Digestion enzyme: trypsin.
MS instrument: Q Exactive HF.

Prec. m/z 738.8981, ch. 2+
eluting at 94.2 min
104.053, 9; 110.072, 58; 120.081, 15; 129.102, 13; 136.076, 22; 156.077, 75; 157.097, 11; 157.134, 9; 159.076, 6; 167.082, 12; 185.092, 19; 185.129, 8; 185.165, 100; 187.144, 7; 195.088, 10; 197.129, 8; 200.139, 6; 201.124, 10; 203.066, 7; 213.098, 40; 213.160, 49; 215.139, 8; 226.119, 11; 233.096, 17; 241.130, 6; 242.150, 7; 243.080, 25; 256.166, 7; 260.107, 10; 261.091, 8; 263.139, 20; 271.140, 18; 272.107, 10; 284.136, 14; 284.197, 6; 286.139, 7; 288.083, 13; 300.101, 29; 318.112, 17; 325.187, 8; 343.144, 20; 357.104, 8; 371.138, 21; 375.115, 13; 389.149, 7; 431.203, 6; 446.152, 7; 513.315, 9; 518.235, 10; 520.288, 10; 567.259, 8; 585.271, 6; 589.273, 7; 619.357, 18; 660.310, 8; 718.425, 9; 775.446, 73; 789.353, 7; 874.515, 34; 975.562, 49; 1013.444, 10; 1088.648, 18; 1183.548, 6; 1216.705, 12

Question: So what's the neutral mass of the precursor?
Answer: 1475.782 Da, obtained as 2 × (m/z − 1.00728).

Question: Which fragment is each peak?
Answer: immonium M 104.053, immonium F 120.081, a2 233.096, internal GAL 242.150, b2-H2O 243.080, internal VGV 256.166, internal MGA 260.107, b2 261.091, y2 263.139, b3-H2O 300.101, b3 318.112, b4-H2O 371.138, b4 389.149, y4 520.288, b6-H2O 585.271, y5 619.357, y6 718.425, y7 775.446, y8 874.515, y9 975.562, y10 1088.648, y12 1216.705

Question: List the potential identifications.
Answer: {"EMGALTVGVVTRPF": "very strong, 99%"}

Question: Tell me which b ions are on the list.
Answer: b2, b3 and b4.

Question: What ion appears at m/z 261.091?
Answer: m/z 261.091 is identified as b2, representing the first 2 residues (EM), charge 1+.